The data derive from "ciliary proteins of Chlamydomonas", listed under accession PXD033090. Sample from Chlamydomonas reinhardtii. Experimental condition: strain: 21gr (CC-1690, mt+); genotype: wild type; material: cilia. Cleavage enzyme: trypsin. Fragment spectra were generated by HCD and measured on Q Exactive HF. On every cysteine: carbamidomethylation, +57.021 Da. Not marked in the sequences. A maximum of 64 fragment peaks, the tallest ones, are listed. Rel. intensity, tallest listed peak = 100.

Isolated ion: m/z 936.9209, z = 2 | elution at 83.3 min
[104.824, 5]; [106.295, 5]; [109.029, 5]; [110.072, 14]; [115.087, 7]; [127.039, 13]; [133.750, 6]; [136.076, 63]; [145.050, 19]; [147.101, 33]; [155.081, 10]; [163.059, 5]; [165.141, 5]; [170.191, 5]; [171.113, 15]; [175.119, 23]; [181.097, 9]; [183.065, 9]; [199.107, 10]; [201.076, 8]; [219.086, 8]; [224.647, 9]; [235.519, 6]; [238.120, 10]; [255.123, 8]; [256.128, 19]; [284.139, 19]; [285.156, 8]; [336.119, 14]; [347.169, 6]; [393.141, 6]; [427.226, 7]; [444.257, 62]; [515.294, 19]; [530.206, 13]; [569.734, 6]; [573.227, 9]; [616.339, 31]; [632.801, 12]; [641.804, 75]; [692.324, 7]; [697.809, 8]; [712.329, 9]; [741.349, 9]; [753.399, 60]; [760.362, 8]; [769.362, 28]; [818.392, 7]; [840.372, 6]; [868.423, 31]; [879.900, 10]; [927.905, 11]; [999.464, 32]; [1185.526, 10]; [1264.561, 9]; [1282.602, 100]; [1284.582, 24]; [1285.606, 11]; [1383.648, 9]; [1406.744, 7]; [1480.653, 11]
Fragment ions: 110.07 Imm-H | 136.08 Imm-Y | 155.08 int GP | 171.11 int PT-CO | 175.12 y1 | 181.10 int PT-H2O | 199.11 int PT | 238.12 int GPT-H2O | 256.13 int GPT | 284.14 int PW | 336.12 b3 | 393.14 b4 | 427.23 y4-NH3 | 444.26 y4 | 515.29 y5 | 530.21 int PWMD | 573.23 b6-H2O | 616.34 y6 | 632.80 y11-H2O++ | 641.80 y11++ | 692.32 y12++ | 753.40 y7 | 760.36 y14-H2O++ | 769.36 y14++ | 868.42 y8 | 927.91 prec-H2O++ | 999.46 y9 | 1282.60 y11 | 1383.65 y12
Peptide: DGYGPTPWMDHTAPTAR
Estimated confidence: confident, 99%
Next best: n/a
PTMs: none
Elemental formula: C82H117N23O26S
Theoretical neutral mass: 1871.8261 Da
Error: +0.6 ppm
Explained intensity: 71%
Backbone bonds with an ion: 11 of 16
Organism: Chlamydomonas reinhardtii
Observed mass: 1871.827 Da